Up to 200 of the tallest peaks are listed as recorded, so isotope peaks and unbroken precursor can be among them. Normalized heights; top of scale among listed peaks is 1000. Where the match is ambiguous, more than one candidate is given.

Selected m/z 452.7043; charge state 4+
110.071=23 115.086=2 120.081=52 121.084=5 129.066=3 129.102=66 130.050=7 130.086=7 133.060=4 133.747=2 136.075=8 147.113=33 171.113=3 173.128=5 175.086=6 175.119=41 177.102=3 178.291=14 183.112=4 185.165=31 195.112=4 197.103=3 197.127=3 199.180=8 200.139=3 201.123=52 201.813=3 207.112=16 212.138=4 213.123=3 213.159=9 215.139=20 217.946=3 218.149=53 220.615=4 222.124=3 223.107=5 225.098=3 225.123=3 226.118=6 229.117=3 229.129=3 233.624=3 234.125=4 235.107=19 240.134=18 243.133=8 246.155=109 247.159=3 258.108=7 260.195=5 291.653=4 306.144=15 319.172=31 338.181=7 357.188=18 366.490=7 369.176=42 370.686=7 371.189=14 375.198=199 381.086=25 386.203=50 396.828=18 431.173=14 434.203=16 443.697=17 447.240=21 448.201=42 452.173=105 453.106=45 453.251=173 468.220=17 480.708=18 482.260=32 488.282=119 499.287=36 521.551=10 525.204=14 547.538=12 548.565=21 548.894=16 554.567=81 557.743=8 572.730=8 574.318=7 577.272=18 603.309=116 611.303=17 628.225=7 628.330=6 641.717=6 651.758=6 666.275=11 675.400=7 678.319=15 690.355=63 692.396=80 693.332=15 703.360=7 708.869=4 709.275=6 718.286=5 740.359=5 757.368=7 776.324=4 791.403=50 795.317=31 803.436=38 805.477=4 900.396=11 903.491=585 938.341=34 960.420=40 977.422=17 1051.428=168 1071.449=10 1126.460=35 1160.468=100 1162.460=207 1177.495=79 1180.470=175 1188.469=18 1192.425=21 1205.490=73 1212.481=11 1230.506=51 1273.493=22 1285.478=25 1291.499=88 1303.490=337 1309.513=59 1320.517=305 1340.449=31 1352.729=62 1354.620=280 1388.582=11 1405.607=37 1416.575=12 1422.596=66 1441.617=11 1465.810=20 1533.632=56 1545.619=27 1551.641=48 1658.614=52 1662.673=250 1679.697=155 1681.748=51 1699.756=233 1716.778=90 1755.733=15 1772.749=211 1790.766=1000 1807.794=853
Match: KQELEEIC(cam)HDLEAR with a calcium ion in place of two protons (+37.947 Da); the site is not settled (0.90)
Protein match: Myosin-9 (Myh9, Q8VDD5); Measured neutral mass: 1806.788 Da
Peak labels:
110.071: immonium H
120.081: b(2)-H2O 2+
175.119: y(1)
229.129: y(2)-NH3
240.134: b(2)-NH3
246.155: y(2)
247.159: y(2) M+1
357.188: y(3)-H2O
369.176: b(3)-NH3
370.686: y(6) 2+
371.189: int(QEL)
375.198: y(3)
386.203: b(3)
448.201: precursor-H2O 4+
482.260: b(4)-NH3
488.282: y(4)
499.287: b(4)
521.551: b(12) 3+
603.309: y(5)
611.303: b(5)-NH3
628.330: b(5)
651.758: b(10)-H2O 2+
776.324: y(12) 2+
795.317: b(6)
900.396: y(7)
1162.460: y(9)-H2O
1177.495: a(9)
1180.470: y(9)
1188.469: b(9)-NH3
1205.490: b(9)
1291.499: y(10)-H2O
1303.490: b(10)-NH3
1309.513: y(10)
1320.517: b(10)
1416.575: b(11)-NH3
1422.596: y(11)
1533.632: y(12)-H2O
1545.619: b(12)-NH3
1551.641: y(12)
1662.673: y(13)-NH3
1679.697: y(13)
1807.794: precursor

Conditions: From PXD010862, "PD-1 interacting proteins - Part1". The sample analysed here came from Mus musculus. Sample conditions: material: CD4+ effector T cells; extract: Strep-Tactin affinity purification of PD-1 complexes. Digestion protease: trypsin. The instrument was Orbitrap Fusion Lumos. Fragment m/z values are singly charged equivalents where a charge could be assigned, and as recorded otherwise.